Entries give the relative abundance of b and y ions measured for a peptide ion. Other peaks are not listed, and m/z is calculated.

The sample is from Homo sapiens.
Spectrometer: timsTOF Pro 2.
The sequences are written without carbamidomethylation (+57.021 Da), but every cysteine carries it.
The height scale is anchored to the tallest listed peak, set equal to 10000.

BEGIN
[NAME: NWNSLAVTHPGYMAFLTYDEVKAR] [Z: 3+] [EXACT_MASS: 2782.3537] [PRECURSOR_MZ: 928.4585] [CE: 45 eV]
m/e,I(rel),Ion
301.130,8726,b2
502.204,6177,b4
686.326,3823,b6
717.389,1960,y6
736.343,9707,b13 2+
771.862,6372,b14 2+
880.452,6665,y7
880.937,2059,y15 2+
949.467,10000,y16 2+
981.500,8628,y8
1085.043,7354,y19 2+
1094.584,5391,y9
1141.586,2354,y20 2+
1177.575,7939,b11
1185.102,6665,y21 2+
1241.652,1078,y10
1242.123,7451,y22 2+
1312.690,2157,y11
1471.679,1177,b13
END

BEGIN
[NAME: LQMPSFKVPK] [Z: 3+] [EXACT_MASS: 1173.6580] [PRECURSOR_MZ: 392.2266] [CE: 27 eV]
m/e,I(rel),Ion
242.150,2632,b2
244.166,6250,y2
343.234,2236,y3
373.190,4736,b3
401.745,10000,y7 2+
471.329,1710,y4
557.275,3486,b5
618.397,4539,y5
704.344,3750,b6
705.429,5264,y6
802.482,5723,y7
END

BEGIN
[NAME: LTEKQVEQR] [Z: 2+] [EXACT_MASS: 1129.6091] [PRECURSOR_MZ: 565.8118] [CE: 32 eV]
m/e,I(rel),Ion
303.178,5713,y2
531.289,4910,y4
659.347,8037,y5
699.404,3303,b6
787.442,10000,y6
828.446,5000,b7
916.485,2947,y7
1017.532,5625,y8
END

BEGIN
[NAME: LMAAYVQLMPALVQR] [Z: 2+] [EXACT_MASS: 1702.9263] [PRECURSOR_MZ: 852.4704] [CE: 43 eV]
m/e,I(rel),Ion
303.178,3137,y2
316.169,5488,b3
387.206,8726,b4
402.246,4902,y3
550.269,6665,b5
586.367,6470,y5
683.420,9019,y6
814.460,10000,y7
890.480,5293,b8
927.544,5391,y8
1021.521,4314,b9
1055.603,7158,y9
1154.671,1863,y10
1317.735,5786,y11
1388.772,5195,y12
END

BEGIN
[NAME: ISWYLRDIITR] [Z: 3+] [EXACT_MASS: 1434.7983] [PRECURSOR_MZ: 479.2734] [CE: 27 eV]
m/e,I(rel),Ion
389.251,1935,y3
443.777,3418,y7 2+
502.335,2939,y4
525.309,5278,y8 2+
617.362,3518,y5
618.348,8218,y9 2+
661.864,10000,y10 2+
663.350,2537,b5
819.451,1156,b6
934.478,2462,b7
1047.562,1508,b8
1049.610,1055,y8
END

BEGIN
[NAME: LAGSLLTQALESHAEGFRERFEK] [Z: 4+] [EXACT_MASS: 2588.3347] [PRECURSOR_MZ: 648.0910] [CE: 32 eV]
m/e,I(rel),Ion
329.182,4597,b4
442.266,5806,b5
534.783,6372,y8 2+
599.304,6611,y9 2+
634.823,7256,y10 2+
656.398,2742,b7
696.878,8550,b14 2+
703.352,5244,y11 2+
746.868,9595,y12 2+
784.456,4758,b8
811.390,5244,y13 2+
867.932,7417,y14 2+
903.450,6450,y15 2+
967.479,8628,y16 2+
1018.003,10000,y17 2+
1074.545,9678,y18 2+
END

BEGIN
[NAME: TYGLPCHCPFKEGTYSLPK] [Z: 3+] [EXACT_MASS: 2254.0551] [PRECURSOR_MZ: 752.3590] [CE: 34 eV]
m/e,I(rel),Ion
322.140,4211,b3
357.250,3333,y3
435.224,7896,b4
511.779,4094,y9 2+
745.831,4329,b12 2+
765.414,8364,y7
829.366,5205,b7
862.400,4443,y14 2+
894.457,3274,y8
910.927,9648,y15 2+
949.914,10000,b16 2+
967.469,4385,y16 2+
989.397,3508,b8
995.979,7661,y17 2+
1006.456,5498,b17 2+
1022.552,5381,y9
1077.511,1813,y18 2+
1266.673,702,y11
END

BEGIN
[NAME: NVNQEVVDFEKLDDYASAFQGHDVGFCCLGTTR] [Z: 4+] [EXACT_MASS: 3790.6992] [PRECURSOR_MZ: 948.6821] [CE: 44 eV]
m/e,I(rel),Ion
328.162,3845,b3
434.236,4460,y4
456.220,6309,b4
585.263,5845,b5
684.331,9155,b6
707.350,5693,y6
711.816,10000,y12 2+
740.327,7847,y13 2+
804.356,4077,y14 2+
867.381,4692,y7
898.427,692,b8
913.409,6846,y16 2+
956.925,5308,y17 2+
992.444,4846,y18 2+
1071.471,2847,y9
1073.975,8232,y19 2+
1131.489,7153,y20 2+
1170.539,1692,y10
1174.537,6230,b10
1189.002,3538,y21 2+
1245.544,4539,y22 2+
1311.591,4307,b23 2+
1374.113,2922,y24 2+
1389.636,4614,b25 2+
1422.625,3154,y12
1479.647,2153,y13
END

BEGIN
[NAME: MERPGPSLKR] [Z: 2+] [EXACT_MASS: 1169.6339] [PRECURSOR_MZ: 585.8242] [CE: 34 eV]
m/e,I(rel),Ion
303.214,4360,y2
416.298,4436,y3
417.191,6016,b3
514.244,5415,b4
571.266,10000,b5
657.404,4812,y6
754.457,3984,y7
755.350,3232,b7
868.435,827,b8
996.530,3533,b9
END

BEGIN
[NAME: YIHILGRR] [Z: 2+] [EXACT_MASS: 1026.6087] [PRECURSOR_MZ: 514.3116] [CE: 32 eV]
m/e,I(rel),Ion
414.214,10000,b3
501.326,4226,y4
527.298,3591,b4
614.410,8452,y5
640.382,6689,b5
751.469,2676,y6
853.504,2957,b7
END

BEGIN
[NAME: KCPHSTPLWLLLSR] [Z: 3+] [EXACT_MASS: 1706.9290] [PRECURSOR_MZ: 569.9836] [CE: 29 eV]
m/e,I(rel),Ion
262.126,3438,b4 2+
305.642,4324,b5 2+
375.235,6406,y3
394.245,5054,y6 2+
404.692,2188,b7 2+
461.234,4480,b8 2+
488.319,8960,y4
499.313,6353,y8 2+
523.245,2448,b4
549.837,3125,y9 2+
554.274,5625,b9 2+
601.403,10000,y5
610.277,3489,b5
610.816,5054,b10 2+
661.883,2864,y11 2+
667.358,4011,b11 2+
711.324,2761,b6
787.482,4062,y6
790.424,4844,y13 2+
900.567,5366,y7
921.461,3176,b8
997.619,2656,y8
1098.667,1094,y9
1107.540,1354,b9
END